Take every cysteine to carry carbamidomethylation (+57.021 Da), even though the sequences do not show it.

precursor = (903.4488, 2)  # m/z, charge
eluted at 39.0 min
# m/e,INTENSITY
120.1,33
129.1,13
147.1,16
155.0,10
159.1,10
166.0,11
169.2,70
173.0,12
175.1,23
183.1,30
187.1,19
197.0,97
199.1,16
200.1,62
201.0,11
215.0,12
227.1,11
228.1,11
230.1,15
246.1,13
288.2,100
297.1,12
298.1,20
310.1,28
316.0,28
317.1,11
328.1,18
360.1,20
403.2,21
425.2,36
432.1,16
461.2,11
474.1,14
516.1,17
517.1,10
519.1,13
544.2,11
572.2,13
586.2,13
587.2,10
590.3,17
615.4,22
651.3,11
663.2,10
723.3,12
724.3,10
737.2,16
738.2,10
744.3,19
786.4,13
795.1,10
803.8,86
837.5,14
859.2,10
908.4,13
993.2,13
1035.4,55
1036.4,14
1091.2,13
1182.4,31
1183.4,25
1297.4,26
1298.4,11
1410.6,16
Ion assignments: y1 at 175.1; y2 at 288.2; y3 at 403.2; y4 at 516.1; y5 at 615.4; y6 at 744.3; y8 at 1035.4; y9 at 1182.4; y10 at 1297.4; y11 at 1410.6; y13^2 at 803.8; b2 at 200.1; b3 at 297.1; b2-NH3 at 183.1; F immonium at 120.1; y8 M+1 at 1036.4; y9 M+1 at 1183.4; y10 M+1 at 1298.4
Rank 1: AQPVIDFMCEVLDIR
P(correct): 99%
PTMs: only the fixed ones | Formula: C79H128N20O24S2 | Theoretical neutral mass: 1804.8852 Da | Precursor error: -1.2 ppm | Explained intensity: 43% | Cleavages seen: 12 of 14 | Protein: Protein argonaute-1 (AGO1, Q32KD4) | Residues: 336-350 | Species: Drosophila melanogaster | Precursor neutral mass: 1804.883 Da | Order not shown by the fragments: A1-Q2, M8-C9

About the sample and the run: Organisms in this study: Drosophila melanogaster and Homo sapiens. Sample details: strain: S2. The enzyme used for digestion was trypsin. The instrument used was Orbitrap Fusion. The fragment scans are low resolution (about ±0.5 m/z).